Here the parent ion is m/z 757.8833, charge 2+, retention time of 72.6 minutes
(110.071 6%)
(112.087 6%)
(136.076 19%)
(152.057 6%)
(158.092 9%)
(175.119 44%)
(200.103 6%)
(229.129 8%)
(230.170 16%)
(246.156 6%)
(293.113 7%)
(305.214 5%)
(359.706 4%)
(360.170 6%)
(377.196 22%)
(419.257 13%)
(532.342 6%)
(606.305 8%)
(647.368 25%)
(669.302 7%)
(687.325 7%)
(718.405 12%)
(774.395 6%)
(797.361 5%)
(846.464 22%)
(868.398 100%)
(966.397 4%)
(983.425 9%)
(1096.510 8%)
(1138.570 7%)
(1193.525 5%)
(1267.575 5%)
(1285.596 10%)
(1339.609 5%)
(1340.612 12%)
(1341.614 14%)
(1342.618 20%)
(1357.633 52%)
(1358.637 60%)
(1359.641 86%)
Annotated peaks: 112.087: immonium R-NH3, 136.076: immonium Y, 158.092: y1-NH3+, 175.119: y1+, 200.103: internal AQ, 229.129: y2-NH3+, 246.156: y2+, 293.113: internal YE, 305.214: whole tag, 360.170: y3-NH3+, 377.196: y3+, 419.257: b1+, 532.342: b2+, 647.368: b3+, 669.302: y5+, 718.405: b4+, 797.361: y6+, 846.464: b5+, 868.398: y7+, 966.397: y8-NH3+, 983.425: y8+, 1096.510: y9+, 1138.570: b7+
Hits:
* [TMTpro]-NLDAQYEMAR [99%]
PTMs: a TMTpro tag on the N-terminus; Formula: C58[13C]7H104N16[15N]2O21S; Calculated mass: 1513.7520 Da; Explained intensity: 52%; Backbone bonds with an ion: 8 of 9; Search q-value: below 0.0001; Taxon: Homo sapiens; Observed mass: 1513.752 Da; Order not fixed by the main ion series: Y6-E7

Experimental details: The sample was prepared from Homo sapiens. Digestion protease: trypsin. Fragmentation was carried out by HCD, with Orbitrap Exploris 480 as the instrument.